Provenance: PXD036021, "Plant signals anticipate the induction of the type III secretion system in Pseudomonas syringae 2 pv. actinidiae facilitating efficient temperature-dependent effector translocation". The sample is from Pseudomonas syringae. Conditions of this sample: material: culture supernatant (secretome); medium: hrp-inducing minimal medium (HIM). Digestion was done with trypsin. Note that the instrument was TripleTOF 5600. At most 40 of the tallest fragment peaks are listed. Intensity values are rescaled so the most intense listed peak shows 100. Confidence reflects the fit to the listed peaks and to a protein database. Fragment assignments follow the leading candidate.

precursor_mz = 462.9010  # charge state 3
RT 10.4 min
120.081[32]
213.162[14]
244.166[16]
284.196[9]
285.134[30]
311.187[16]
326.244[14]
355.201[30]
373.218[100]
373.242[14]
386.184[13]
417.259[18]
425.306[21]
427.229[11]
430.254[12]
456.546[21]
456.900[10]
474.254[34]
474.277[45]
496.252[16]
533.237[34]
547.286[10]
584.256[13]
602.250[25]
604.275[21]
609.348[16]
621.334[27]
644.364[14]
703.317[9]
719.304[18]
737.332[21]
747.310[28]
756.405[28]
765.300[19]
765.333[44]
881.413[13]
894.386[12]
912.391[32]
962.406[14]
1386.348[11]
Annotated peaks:
  244.166 y2
  533.237 y4
  604.275 y5
  719.304 y6
  962.406 y9
  213.162 b2
  326.244 b3
  425.306 b4
  355.201 y3-H2O
  456.900 parent-H2O^3
  284.196 internal LVA
ID: IVLVAGDDAC[Carbamidomethyl]EPK
How sure: 99%
Other possibilities: none found
Mods: carbamidomethylation on C10
Monoisotopic mass: 1385.6861 Da
Intensity explained: 23%
Backbone bonds with an ion: 7 of 12
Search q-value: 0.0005
Residues whose order the peaks leave open: I1-V2, A5-D7, C10-E11, P12-K13